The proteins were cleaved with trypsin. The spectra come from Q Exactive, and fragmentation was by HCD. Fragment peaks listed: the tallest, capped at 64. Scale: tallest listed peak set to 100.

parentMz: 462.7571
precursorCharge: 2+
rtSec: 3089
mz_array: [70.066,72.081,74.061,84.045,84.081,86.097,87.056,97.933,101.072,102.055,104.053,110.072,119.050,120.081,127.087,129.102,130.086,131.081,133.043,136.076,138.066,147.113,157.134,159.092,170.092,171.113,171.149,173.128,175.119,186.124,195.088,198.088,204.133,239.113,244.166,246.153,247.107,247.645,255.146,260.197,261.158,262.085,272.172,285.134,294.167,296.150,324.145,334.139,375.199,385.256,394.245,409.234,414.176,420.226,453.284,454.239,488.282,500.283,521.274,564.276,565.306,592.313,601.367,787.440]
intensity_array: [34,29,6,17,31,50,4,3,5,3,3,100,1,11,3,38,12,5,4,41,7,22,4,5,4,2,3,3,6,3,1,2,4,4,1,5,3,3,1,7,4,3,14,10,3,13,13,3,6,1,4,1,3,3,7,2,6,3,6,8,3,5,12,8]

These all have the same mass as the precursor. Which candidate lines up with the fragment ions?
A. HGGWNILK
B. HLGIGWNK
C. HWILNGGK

Answer: C

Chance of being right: 0.99
Marked peaks:
147.11: y1
204.13: y2
261.16: y3
375.20: y4
488.28: y5
601.37: y6
787.44: y7
324.15: b2
129.10: y1-18
130.09: y1-17
186.12: y2-18
296.15: a2
409.23: a3
454.24: prec-17^2
84.08: immonium K-17
86.10: immonium L/I
87.06: immonium N
110.07: immonium H
159.09: immonium W
Likely also present: FHESQYATC(+57.02)LK, charge 3, m/z 461.88; its peaks: y2 260.20, b2 285.13, b3 414.18, y3 420.23, y4 521.27, y5 592.31